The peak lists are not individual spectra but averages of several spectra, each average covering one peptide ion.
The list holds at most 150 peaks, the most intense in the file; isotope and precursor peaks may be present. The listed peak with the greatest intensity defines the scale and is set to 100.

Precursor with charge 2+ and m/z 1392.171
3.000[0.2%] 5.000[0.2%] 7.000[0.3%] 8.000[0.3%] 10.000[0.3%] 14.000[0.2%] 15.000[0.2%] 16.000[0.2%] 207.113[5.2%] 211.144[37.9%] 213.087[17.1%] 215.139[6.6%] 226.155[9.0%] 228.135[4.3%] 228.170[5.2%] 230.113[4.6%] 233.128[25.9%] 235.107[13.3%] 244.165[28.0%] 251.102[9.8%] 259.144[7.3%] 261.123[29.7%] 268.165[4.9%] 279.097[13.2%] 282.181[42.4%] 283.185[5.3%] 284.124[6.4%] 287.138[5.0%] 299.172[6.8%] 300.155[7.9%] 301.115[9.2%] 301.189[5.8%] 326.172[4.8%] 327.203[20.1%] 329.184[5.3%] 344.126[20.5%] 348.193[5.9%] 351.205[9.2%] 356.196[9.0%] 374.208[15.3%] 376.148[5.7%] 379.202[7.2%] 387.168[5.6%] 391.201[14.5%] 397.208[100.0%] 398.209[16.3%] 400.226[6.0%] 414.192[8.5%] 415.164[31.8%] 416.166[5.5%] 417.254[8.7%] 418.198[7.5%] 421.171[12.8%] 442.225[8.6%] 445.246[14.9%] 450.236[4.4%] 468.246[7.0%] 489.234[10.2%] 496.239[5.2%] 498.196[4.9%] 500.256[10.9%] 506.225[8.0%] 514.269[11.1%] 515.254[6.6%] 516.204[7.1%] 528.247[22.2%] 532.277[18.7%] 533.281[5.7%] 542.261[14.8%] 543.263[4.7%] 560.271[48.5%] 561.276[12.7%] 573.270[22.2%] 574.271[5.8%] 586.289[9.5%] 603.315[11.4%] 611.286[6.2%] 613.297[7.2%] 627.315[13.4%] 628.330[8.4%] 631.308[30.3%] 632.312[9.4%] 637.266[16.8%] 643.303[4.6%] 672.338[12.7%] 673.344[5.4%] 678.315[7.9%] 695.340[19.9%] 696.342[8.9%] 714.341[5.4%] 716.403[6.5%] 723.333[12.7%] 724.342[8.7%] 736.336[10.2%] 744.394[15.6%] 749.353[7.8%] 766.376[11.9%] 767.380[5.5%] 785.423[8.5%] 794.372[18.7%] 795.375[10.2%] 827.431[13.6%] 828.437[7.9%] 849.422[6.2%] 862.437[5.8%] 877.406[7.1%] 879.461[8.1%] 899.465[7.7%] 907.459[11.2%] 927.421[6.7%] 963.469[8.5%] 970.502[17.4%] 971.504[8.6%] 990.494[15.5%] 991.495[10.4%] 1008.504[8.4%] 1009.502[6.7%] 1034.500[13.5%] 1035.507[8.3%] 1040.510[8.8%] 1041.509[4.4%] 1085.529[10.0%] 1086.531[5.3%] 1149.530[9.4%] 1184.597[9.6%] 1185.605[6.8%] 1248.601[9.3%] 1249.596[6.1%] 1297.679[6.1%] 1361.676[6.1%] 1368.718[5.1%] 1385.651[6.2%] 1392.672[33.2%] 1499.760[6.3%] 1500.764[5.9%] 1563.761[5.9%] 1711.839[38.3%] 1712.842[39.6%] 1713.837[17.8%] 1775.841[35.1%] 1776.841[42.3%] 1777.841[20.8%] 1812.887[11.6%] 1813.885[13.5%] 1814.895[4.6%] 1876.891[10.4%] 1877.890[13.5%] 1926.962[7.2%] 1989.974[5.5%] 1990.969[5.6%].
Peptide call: YPLADYALTPDMAIVDANLVMDM[Oxidation]PK
Certainty: 99%
Competing matches: nothing close
Modifications: oxidation on M23
Cleavages seen: 20 of 24
From protein: Bifunctional aldehyde-alcohol dehydrogenase AdhE (adhE, P0A9Q7)
Position in protein: 620-644
Order taken from the database: Y1-P2, P10-D11, M12-A13, P24-K25
Annotation:
397.208 int(PLAD)
560.271 b5
282.181 int(PLA)
1776.841 y16 isotope
1712.842 y16-CH4SO isotope
1711.839 y16-CH4SO
1775.841 y16
415.164 int(PDMA)
631.308 int(PLADYA)
261.123 b2
244.165 y2
233.128 a2
528.247 int(PDMAI)
573.270 y5-CH4SO
1777.841 y16 2nd isotope
344.126 int(PDM)
327.203 y3-CH4SO
695.340 a6
532.277 a5
794.372 b7
1713.837 y16-CH4SO 2nd isotope
970.502 y9-CH4SO
637.266 y5
398.209 int(PLAD) isotope
990.494 b9-H2O
374.208 b3
445.246 b4
542.261 b5-H2O
391.201 y3
1813.885 y17-CH4SO isotope
1877.890 y17 isotope
1034.500 y9
627.315 int(PDMAIV)
421.171 int(ADYA)
672.338 y12-H2O^2+
561.276 b5 isotope
723.333 b6
766.376 a7
1812.887 y17-CH4SO
907.459 b8
991.495 b9-H2O isotope
1876.891 y17
795.375 b7 isotope
736.336 y6
1085.529 y10-CH4SO
1184.597 y11-CH4SO
632.312 int(PLADYA) isotope
1149.530 y10
1248.601 y11
301.115 int(DAN)
356.196 b3-H2O
226.155 y2-H2O
696.342 a6 isotope
724.342 b6 isotope
417.254 a4
971.504 y9-CH4SO isotope
442.225 y4-CH4SO
963.469 y8
785.423 y7-CH4SO
414.192 int(DANL)
1008.504 b9
1035.507 y9 isotope
879.461 a8
506.225 y4
300.155 int(LAD)
899.465 y8-CH4SO
299.172 int(ANL)
1185.605 y11-CH4SO isotope
1009.502 b9 isotope
1499.760 y14-CH4SO
849.422 y7
1249.596 y11 isotope
1361.676 y12
1297.679 y12-CH4SO
1500.764 y14-CH4SO isotope
348.193 int(YAL)
1563.761 y14
574.271 y5-CH4SO isotope
533.281 a5 isotope
1990.969 y18 isotope
416.166 int(PDMA) isotope
1989.974 y18
767.380 a7 isotope
1086.531 y10-CH4SO isotope
283.185 int(PLA) isotope
1368.718 y13-CH4SO
543.263 b5-H2O isotope
1814.895 y17-CH4SO 2nd isotope

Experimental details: This one is from Escherichia coli. Fragmentation type: HCD.